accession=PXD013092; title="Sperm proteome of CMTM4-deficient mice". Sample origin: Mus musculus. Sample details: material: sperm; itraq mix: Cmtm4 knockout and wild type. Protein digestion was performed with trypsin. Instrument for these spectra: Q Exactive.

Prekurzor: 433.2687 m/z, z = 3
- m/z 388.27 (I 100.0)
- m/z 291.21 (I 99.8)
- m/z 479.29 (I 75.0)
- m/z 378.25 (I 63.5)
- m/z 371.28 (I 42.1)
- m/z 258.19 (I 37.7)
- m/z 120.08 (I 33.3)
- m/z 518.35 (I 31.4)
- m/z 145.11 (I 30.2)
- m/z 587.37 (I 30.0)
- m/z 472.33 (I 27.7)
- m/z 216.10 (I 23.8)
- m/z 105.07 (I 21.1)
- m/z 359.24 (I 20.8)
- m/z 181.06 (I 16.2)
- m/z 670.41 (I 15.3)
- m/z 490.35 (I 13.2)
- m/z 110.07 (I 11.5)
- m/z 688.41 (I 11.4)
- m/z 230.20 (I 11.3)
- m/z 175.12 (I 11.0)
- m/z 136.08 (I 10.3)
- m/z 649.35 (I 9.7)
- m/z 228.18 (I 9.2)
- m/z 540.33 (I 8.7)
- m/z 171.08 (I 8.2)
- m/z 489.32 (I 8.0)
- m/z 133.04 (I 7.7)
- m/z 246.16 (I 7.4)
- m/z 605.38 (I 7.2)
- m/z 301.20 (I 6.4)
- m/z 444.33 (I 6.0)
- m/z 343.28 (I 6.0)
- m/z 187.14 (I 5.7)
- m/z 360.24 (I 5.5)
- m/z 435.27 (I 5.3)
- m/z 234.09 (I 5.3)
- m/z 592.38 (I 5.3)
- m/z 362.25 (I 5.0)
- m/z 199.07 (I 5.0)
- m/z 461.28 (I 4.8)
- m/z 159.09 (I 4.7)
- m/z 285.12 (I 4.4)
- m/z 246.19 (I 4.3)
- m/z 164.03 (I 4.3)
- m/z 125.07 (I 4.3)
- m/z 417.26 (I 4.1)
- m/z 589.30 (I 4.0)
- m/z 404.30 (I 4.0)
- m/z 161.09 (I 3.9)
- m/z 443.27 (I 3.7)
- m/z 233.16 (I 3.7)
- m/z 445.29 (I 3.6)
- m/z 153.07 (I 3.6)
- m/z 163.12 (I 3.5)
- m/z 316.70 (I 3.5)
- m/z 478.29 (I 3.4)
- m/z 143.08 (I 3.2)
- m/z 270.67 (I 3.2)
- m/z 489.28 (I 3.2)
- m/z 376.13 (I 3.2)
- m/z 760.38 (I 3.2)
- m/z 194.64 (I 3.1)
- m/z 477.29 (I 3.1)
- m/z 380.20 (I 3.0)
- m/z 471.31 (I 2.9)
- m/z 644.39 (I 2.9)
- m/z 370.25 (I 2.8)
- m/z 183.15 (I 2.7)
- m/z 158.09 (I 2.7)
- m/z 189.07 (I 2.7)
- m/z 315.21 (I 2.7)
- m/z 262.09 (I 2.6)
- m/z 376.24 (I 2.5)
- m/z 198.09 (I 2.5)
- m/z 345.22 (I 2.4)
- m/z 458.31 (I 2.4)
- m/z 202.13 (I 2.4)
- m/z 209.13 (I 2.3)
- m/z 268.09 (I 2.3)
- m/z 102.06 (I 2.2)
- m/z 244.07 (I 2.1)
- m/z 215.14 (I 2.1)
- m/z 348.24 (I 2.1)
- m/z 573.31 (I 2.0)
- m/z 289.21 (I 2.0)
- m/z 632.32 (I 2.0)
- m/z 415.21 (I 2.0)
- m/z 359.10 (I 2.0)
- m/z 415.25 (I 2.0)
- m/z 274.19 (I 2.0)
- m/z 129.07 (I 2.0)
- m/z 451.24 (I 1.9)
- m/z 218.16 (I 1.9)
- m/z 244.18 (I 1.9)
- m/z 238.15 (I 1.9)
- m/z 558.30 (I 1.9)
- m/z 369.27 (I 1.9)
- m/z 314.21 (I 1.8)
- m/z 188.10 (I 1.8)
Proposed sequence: [iTRAQ4plex]-LIFSTITSK[iTRAQ4plex]
Reliability: 0.99
Runners-up: none found
Molecular formula: C55[13C]6H104N12[15N]2O16
Monoisotopic mass: 1296.7897 Da
Error: -4.2 ppm
Bonds covered: 8 of 8
Organism: Mus musculus
Measured neutral mass: 1296.784 Da
Order taken from the database: none
Ions assigned: 291.21 (y1); 479.29 (y3); 378.25 (y2); 371.28 (b2); 258.19 (b1); 120.08 (imm(F)); 518.35 (b3); 145.11 (intact tag); 587.37 (b4-H2O); 490.35 (a3); 688.41 (b5-H2O); 230.20 (a1); 605.38 (b4); 343.28 (a2); 187.14 (TI-CO internal); 360.24 (y2-H2O); 592.38 (y4); 461.28 (y3-H2O); 215.14 (TI internal); 274.19 (y1-NH3)